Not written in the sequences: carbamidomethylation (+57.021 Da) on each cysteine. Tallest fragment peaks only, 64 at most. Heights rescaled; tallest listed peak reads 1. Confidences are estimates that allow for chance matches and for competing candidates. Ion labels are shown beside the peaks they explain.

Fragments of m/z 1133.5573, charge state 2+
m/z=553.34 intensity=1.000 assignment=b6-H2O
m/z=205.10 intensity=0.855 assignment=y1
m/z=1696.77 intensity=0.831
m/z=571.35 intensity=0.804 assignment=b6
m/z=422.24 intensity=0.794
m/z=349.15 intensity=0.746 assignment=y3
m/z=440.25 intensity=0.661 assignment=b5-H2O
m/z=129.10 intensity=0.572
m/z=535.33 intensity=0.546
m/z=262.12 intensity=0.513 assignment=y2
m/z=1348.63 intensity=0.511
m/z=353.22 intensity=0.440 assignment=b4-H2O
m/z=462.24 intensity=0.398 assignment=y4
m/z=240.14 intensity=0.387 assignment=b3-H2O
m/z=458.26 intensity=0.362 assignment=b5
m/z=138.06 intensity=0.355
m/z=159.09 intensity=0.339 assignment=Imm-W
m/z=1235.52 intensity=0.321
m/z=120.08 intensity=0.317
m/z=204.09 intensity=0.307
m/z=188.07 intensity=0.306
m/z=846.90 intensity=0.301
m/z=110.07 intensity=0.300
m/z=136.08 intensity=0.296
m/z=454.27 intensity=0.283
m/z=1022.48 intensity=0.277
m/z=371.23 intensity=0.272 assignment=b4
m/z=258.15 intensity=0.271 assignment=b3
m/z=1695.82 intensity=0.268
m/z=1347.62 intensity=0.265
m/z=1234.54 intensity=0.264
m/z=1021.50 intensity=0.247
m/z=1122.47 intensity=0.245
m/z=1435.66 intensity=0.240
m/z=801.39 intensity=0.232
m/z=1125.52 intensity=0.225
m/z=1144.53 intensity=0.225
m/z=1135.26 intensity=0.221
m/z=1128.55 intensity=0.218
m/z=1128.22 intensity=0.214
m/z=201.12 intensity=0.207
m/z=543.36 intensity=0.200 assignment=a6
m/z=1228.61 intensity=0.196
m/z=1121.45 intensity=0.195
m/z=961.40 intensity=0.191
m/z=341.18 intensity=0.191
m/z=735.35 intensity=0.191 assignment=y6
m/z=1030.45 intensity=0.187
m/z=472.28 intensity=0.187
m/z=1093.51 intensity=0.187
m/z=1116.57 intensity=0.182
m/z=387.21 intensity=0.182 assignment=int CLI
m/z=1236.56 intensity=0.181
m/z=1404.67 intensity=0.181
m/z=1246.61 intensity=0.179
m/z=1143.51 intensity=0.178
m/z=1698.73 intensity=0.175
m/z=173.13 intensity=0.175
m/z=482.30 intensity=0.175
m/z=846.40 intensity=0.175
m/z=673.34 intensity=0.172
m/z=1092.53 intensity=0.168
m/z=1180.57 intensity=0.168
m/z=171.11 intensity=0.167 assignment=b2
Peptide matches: {"VASISLPTSCASAGTQCLISGW": 0.99}
Calculated mass: 2265.0770 Da | Mass error: +10.2 ppm | Explained intensity: 38% | From protein: Serine protease 1 (PRSS1, P00760) | Organism: Bos taurus | Observed mass: 2265.100 Da | Peptide ends: one end was not made by the enzyme | Order not shown by the fragments: V1-A2, P7-Q16, C17-L18

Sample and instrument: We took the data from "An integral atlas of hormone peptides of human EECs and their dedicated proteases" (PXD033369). The material is from Homo sapiens. Sample conditions: genotype: PCSK2 knockout. Peptides were produced with trypsin as the protease. Measured on Orbitrap Exploris 480.